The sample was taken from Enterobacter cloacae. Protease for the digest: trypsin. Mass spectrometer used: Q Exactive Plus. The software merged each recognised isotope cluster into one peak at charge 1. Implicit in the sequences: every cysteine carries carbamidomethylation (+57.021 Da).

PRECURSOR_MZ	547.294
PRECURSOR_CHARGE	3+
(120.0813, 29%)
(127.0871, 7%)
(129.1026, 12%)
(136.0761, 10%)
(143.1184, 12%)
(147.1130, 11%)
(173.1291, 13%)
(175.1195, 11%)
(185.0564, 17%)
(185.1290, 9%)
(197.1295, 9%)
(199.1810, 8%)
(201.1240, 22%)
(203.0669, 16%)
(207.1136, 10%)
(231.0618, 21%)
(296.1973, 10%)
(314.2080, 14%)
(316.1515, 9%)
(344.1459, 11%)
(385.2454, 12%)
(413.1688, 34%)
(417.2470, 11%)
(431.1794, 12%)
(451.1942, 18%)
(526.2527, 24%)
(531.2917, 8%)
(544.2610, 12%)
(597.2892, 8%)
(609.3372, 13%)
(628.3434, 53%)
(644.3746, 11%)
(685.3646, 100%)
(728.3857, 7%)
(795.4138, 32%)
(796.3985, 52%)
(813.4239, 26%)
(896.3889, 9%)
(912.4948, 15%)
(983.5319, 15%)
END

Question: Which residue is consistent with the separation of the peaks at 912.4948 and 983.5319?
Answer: Measured gap 71.0371 versus residue mass 71.0371: a match to alanine (A).

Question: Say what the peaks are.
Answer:
  129.1026 y1-H2O+
  147.1130 y1+
  185.1290 int(IA)
  201.1240 y2-NH3+
  203.0669 a2+
  231.0618 b2+
  296.1973 int(LSL-H2O)
  314.2080 int(LSL)
  316.1515 a3+
  344.1459 b3+
  385.2454 int(SLIA)
  413.1688 b4-H2O+
  417.2470 y4+
  431.1794 b4+
  526.2527 b5-H2O+
  531.2917 y5+
  544.2610 b5+
  628.3434 y6+
  685.3646 y7+
  728.3857 b7+
  796.3985 y8-NH3+
  813.4239 y8+
  912.4948 y9+
  983.5319 y10+

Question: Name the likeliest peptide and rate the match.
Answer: {"DDLSLIAVQGPNAQAK": 0.99}

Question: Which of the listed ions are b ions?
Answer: b2, b3, b4, b5 and b7.

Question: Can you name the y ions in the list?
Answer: y1, y4, y5, y6, y7, y8, y9 and y10.

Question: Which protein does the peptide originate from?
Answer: Aminomethyltransferase (gcvT, A0ABD0C0W8), residues 140 to 155 (shared; other genes: 1).